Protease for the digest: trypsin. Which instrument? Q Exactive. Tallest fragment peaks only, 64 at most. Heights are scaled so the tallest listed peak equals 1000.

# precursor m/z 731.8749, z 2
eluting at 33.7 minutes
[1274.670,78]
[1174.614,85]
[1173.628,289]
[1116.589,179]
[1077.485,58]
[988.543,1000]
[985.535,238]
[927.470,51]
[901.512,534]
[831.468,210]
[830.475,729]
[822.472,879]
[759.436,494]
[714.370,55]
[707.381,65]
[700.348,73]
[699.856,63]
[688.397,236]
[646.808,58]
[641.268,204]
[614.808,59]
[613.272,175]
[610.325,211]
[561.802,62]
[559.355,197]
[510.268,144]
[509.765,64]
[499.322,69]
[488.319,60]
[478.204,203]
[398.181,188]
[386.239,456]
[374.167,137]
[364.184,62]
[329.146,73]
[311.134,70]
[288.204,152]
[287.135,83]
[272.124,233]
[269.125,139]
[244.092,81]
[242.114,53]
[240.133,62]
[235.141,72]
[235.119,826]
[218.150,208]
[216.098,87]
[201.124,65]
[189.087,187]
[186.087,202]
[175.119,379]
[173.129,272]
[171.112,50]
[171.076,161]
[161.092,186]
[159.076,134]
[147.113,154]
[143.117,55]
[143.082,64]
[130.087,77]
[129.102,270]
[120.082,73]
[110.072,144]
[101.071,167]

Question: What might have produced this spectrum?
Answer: TSTGQSAAAEATVLR
Estimated probability: 90%

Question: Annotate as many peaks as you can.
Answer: {"imm. Q": 101.07, "int. AA": 143.08, "int. TG": 159.08, "a2": 161.09, "b2-H2O": 171.08, "int. TV-CO": 173.13, "y1": 175.12, "int. GQ": 186.09, "b2": 189.09, "int. TV": 201.12, "int. QS": 216.10, "int. TGQ-H2O": 269.13, "b3-H2O": 272.12, "int. TGQ": 287.14, "y2": 288.20, "b4-H2O": 329.15, "int. STGQ": 374.17, "y4": 488.32, "y5": 559.36, "y6": 688.40, "y7": 759.44, "y8": 830.48, "y9": 901.51, "y10": 988.54, "y12": 1173.63, "y13": 1274.67}